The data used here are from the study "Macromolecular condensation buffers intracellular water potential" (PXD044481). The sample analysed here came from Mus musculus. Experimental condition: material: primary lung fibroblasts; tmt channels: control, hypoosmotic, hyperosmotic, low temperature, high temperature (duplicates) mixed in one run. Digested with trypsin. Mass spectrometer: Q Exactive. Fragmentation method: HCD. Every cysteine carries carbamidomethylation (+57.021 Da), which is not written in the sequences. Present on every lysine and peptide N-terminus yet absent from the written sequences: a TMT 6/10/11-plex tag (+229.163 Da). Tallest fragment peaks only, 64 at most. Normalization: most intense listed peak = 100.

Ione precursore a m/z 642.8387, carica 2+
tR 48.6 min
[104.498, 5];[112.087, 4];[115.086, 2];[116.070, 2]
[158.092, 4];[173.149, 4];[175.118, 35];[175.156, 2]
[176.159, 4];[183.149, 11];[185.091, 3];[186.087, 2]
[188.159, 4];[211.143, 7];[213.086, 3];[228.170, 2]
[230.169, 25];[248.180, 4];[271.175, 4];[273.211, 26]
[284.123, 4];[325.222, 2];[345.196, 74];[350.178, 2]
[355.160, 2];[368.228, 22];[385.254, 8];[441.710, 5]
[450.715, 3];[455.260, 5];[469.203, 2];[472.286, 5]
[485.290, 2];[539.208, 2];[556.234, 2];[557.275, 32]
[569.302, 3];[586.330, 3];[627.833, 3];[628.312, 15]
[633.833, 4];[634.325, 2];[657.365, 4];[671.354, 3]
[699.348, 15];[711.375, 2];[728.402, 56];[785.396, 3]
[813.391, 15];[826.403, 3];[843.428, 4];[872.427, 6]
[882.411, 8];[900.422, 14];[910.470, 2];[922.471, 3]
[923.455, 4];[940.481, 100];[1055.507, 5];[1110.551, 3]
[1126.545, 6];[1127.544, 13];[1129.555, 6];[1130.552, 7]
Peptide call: DPDAANSPIR [99%]
Modified residues: only the fixed ones
Elemental formula: C51[13C]4H90N15[15N]O19
Theoretical neutral mass: 1283.6673 Da
Precursor error: -3.4 ppm
Explained intensity: 82%
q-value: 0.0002
From protein: Cadherin-11 (Cdh11, P55288)
Position in protein: 409-418
Species: Mus musculus
Residues the ladder does not order: P8-I9
Peaks accounted for: y1 at 175.118, y3 at 385.254, y4 at 472.286, y5 at 586.330, y6 at 657.365, y7 at 728.402, y8 at 843.428, y9 at 940.481, b1 at 345.196, b3 at 557.275, b4 at 628.312, b5 at 699.348, b6 at 813.391, b7 at 900.422, b9 at 1110.551, y1-17 at 158.092, y2-17 at 271.175, y3-17 at 368.228, y4-17 at 455.260, y5-17 at 569.302, y7-17 at 711.375, y8-17 at 826.403, y9-18 at 922.471, y9-17 at 923.455, b7-18 at 882.411, a5 at 671.354, a6 at 785.396, a7 at 872.427, precursor-18^2 at 633.833, precursor-17^2 at 634.325, int PI-28 at 183.149, int SP at 185.091, int AN at 186.087, int PI at 211.143, int PD at 213.086, int PDA at 284.123, int PDAA at 355.160, int PDAAN at 469.203, int PDAANS at 556.234, immonium R-17 at 112.087, cleaved tag at 230.169